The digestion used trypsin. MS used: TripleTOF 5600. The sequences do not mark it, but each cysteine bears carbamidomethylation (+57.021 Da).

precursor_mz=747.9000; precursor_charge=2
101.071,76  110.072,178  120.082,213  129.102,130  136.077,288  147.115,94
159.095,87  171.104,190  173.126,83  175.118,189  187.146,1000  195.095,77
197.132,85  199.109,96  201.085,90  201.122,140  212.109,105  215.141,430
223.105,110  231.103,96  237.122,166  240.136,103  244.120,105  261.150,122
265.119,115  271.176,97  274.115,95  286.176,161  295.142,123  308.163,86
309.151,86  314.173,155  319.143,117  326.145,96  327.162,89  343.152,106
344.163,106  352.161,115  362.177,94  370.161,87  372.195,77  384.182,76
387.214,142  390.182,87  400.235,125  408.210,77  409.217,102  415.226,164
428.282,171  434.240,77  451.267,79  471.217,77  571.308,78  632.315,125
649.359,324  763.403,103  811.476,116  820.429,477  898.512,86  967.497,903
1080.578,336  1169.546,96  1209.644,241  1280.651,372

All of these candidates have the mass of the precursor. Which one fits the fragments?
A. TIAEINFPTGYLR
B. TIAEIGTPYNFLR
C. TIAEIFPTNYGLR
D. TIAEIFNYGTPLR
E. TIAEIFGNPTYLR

E fits best. b and y ions matched in the spectrum: 9 for A, 8 for B, 9 for C, 9 for D and 12 for E.

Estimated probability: 0.99
Peaks accounted for: {"175.118": "y1", "451.267": "y3", "649.359": "y5", "763.403": "y6", "820.429": "y7", "967.497": "y8", "1080.578": "y9", "1209.644": "y10", "1280.651": "y11", "215.141": "b2", "286.176": "b3", "415.226": "b4", "271.176": "y2-NH3", "434.240": "y3-NH3", "632.315": "y11-NH3(2+)", "197.132": "b2-H2O", "187.146": "a2", "199.109": "int PT", "201.085": "int AE", "237.122": "int TY-CO", "265.119": "int TY", "120.082": "imm F", "136.077": "imm Y"}